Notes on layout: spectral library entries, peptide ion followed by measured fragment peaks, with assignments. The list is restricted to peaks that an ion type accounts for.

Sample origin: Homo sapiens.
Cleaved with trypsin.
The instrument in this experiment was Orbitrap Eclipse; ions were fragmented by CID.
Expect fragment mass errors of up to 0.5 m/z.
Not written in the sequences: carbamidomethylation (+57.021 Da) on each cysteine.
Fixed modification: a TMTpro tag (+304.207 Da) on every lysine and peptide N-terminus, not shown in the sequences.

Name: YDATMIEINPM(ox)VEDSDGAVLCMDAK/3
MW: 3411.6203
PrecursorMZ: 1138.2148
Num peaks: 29
451.31 30 y1
522.33 18 y2
637.44 25 y3
755.42 16 b4
768.44 22 y4
850.13 11 b12²⁺
886.37 20 b5
928.48 69 y5
929.46 23 y5 M+1
999.52 51 b6
1000.55 20 b6 M+1
1015.51 33 b15²⁺
1029.75 79 y16²⁺
1041.55 100 y6
1042.61 34 y6 M+1
1077.69 12 y17-H2O²⁺
1086.44 27 y17²⁺
1101.67 16 b17²⁺
1186.79 24 b19²⁺
1207.71 12 y19²⁺
1241.63 85 b8
1242.72 47 b8 M+1
1268.69 15 y9
1355.74 87 b9
1356.66 44 b9 M+1
1481.96 24 b24²⁺
1698.85 27 b12
1699.84 17 b12 M+1
1827.89 12 b13
Estimated probability: 95%

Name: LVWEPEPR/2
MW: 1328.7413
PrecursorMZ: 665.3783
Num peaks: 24
255.11 5 y2-NH3
272.20 46 y2
305.23 2 y5-H2O²⁺
390.26 4 a1
418.30 18 b1
419.30 3 b1 M+1
481.22 3 y4-NH3
489.38 1 a2
498.24 79 y4
499.24 12 y4 M+1
517.41 17 b2
518.43 3 b2 M+1
627.27 3 y5
703.44 11 b3
704.38 2 b3 M+1
804.50 4 a4
813.41 13 y6
832.47 100 b4
833.49 20 b4 M+1
912.41 20 y7
913.41 5 y7 M+1
1030.59 5 a6
1058.59 86 b6
1059.59 19 b6 M+1
Estimated probability: 99%

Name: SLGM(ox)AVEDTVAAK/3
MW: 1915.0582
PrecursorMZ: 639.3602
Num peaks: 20
440.31 6 b6²⁺
451.32 44 y1
452.31 6 y1 M+1
522.40 33 y2
523.42 5 y2 M+1
575.37 6 y3-H2O
593.43 63 y3
594.43 11 y3 M+1
603.91 20 b9-H2O²⁺
612.85 22 b9²⁺
653.44 100 b10-H2O²⁺
662.46 34 b10²⁺
688.84 4 b11-H2O²⁺
692.52 3 y4
697.81 65 b11²⁺
733.60 75 b12²⁺
780.40 3 b5
879.51 10 b6
880.50 2 b6 M+1
1008.58 1 b7
Estimated probability: 99%

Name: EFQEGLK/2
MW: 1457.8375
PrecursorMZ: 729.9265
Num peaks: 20
434.27 70 b1 or y1-NH3
451.29 68 y1
553.42 13 a2
564.40 32 y2
581.26 31 b2
621.43 100 y3
709.31 45 b3
710.37 12 b3 M+1
720.98 54 parent-H2O²⁺
750.43 29 y4
751.35 12 y4 M+1
838.34 71 b4
839.32 17 b4 M+1
861.36 16 y5-NH3
878.41 22 y5 or b5-NH3
895.37 18 b5
1008.43 86 b6
1009.34 24 b6 M+1
1025.51 64 y6
1026.45 26 y6 M+1
Estimated probability: 99%